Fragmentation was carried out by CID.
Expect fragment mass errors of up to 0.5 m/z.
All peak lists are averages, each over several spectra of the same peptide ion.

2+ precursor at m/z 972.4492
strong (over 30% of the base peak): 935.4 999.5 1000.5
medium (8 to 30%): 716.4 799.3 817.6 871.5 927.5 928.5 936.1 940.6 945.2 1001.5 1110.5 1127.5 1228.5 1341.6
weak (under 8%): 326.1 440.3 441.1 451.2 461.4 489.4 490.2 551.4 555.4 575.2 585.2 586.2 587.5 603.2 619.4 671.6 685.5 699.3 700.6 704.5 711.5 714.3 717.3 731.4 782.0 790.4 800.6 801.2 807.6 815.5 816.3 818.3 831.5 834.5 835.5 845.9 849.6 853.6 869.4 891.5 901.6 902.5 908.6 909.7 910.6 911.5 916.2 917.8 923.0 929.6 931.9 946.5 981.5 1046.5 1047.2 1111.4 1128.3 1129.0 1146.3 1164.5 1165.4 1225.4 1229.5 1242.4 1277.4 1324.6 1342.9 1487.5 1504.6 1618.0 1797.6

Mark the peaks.
440.3 → b4
585.2 → b5-H2O
586.2 → b5-NH3
603.2 → b5
671.6 → y11++
699.3 → b6-NH3
716.4 → b6
717.3 → b6 13C
799.3 → b7-H2O
815.5 → y6
817.6 → b7
927.5 → b8-H2O
945.2 → b8
981.5 → y8-H2O
999.5 → y8
1000.5 → y8 13C
1110.5 → y9-NH3
1111.4 → y9-NH3 13C
1127.5 → y9
1128.3 → y9 13C
1228.5 → y10
1229.5 → y10 13C
1341.6 → y11
1504.6 → y12

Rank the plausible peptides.
1. NPDLYLTQPSLM[+15.9949]NM[+15.9949]M[+15.9949]K | 99%

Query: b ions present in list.
b4, b5, b6, b7 and b8.